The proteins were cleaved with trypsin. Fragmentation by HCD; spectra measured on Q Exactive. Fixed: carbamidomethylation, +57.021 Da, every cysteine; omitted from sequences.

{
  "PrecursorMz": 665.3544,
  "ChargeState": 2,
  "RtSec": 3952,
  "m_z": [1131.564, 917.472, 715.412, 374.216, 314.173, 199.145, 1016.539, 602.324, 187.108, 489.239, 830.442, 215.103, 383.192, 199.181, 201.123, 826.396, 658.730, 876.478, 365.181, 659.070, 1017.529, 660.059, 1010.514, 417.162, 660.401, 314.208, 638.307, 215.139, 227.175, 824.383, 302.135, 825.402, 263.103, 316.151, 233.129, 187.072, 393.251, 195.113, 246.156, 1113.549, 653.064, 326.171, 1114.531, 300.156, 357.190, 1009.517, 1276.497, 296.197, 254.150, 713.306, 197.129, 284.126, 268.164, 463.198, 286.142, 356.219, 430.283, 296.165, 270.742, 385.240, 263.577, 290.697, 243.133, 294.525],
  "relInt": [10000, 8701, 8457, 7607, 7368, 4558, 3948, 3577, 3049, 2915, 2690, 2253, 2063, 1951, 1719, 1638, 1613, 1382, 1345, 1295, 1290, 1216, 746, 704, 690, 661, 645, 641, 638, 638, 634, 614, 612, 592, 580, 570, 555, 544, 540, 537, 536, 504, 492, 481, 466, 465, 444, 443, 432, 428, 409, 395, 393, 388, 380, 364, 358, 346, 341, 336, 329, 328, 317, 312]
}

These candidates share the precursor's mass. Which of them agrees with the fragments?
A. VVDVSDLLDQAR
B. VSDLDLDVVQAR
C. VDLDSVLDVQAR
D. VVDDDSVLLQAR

Candidate A, VVDVSDLLDQAR. b and y ions that find a matching peak: 11 for A, 4 for B, 3 for C and 6 for D.

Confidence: secure, 99%
Peak annotations: y2 246.156, y3 374.216, y4 489.239, y5 602.324, y6 715.412, y7 830.442, y8 917.472, y9 1016.539, y10 1131.564, b2 199.145, b3 314.173, y3-17 357.190, y10-18 1113.549, y10-17 1114.531, b3-18 296.165, internal VS 187.108, internal LL-28 199.181, internal VD 215.103, internal LL 227.175, internal DVS-18 284.126, internal DVS 302.135, internal SDL 316.151, internal DVSD 417.162